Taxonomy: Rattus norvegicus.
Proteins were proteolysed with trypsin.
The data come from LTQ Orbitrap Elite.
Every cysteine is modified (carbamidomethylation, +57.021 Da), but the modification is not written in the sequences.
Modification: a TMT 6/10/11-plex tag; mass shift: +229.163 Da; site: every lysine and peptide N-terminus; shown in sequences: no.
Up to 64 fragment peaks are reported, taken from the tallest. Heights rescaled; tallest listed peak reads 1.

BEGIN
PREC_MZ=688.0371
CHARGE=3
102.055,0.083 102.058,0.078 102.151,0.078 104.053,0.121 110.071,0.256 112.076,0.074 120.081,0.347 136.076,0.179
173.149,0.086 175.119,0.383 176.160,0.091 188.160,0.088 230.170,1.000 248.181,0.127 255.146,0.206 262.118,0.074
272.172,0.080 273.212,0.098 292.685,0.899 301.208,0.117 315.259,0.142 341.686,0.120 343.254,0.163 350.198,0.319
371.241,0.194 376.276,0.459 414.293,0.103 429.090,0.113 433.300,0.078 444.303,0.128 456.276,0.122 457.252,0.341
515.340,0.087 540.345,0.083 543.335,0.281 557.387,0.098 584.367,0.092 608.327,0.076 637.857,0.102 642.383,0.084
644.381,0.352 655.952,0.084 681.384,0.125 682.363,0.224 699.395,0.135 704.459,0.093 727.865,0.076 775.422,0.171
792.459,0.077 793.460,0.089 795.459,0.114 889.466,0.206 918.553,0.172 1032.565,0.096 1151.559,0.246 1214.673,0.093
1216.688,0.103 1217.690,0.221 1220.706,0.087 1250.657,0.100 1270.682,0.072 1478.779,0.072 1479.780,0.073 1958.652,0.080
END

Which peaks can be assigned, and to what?
175.12 y1 +R | 371.24 y3 +PV | 584.37 y5 +GR | 292.69 y5^2 | 699.40 y6 +N[Deamidated] | 350.20 y6^2 | 456.28 y8^2 +VI | 301.21 b1 +A | 414.29 b2 +L | 543.34 b3 +E | 644.38 b4 +T | 775.42 b5 +M | 889.47 b6 +N | 1151.56 b8 +FD | 341.69 y6-17^2 | 795.46 y7-17 | 273.21 a1 | 515.34 a3 | 682.36 precursor-17^3 | 262.12 int(NF) | 102.06 Imm-E | 104.05 Imm-M | 120.08 Imm-F | 230.17 intact tag

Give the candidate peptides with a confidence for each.
1) ALETMNFDVIN[Deamidated]GRPVR - 98%

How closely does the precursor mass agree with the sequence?
Expected m/z 688.0366; deviation +0.7 ppm.

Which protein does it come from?
Poly(A) binding protein, cytoplasmic 1-like 2A (Pabpc1l2b, A0A8I5ZSJ2), residues 385 to 400.